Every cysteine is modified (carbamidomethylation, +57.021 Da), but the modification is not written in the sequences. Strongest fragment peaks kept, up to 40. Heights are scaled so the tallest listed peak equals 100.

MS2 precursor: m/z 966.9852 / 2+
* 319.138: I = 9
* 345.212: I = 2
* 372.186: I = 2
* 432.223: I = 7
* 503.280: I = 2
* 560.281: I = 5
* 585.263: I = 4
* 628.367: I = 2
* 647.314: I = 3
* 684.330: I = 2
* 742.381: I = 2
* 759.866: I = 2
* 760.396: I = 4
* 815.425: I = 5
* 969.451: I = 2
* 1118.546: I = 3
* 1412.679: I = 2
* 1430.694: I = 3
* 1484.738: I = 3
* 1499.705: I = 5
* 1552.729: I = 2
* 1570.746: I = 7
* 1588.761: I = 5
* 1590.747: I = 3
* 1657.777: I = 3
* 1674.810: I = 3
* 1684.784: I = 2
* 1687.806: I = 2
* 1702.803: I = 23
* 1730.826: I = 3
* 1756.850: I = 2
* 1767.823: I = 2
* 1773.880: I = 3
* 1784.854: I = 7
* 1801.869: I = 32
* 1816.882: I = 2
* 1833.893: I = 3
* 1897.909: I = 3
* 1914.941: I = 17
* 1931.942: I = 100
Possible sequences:
- NGFIQSLKDDPSQSANVL | 0.99
Mods: none
Monoisotopic mass: 1931.9589 Da
Cleavages seen: 10 of 17
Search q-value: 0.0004
Order taken from the database: N1-F3, K8-D10, P11-Q13, S14-A15
Annotation:
1801.87	b17
1702.80	b16
319.14	b3
432.22	b4
1570.75	b15-18
1784.85	b17-17
560.28	b5
815.43	y8
1499.71	b14-18
1588.76	b15
760.40	b7
585.26	int(PSQSAN)
1118.55	b10
1674.81	a16
647.31	b6
1773.88	a17
1430.69	b13
742.38	b7-18
1684.78	b16-18
1412.68	b13-18
345.21	y3
372.19	int(SANV)
503.28	y5

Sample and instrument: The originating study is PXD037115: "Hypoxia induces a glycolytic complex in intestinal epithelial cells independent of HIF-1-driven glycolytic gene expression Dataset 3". The sample originates from Homo sapiens. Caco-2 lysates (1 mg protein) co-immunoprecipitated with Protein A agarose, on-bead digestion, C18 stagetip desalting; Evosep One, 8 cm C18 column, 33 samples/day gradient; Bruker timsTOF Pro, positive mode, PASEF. Sample details: strain: Caco-2; material: cells. Protein digestion was performed with trypsin. Fragment peaks have been charge-reduced to 1+ wherever their charge could be determined.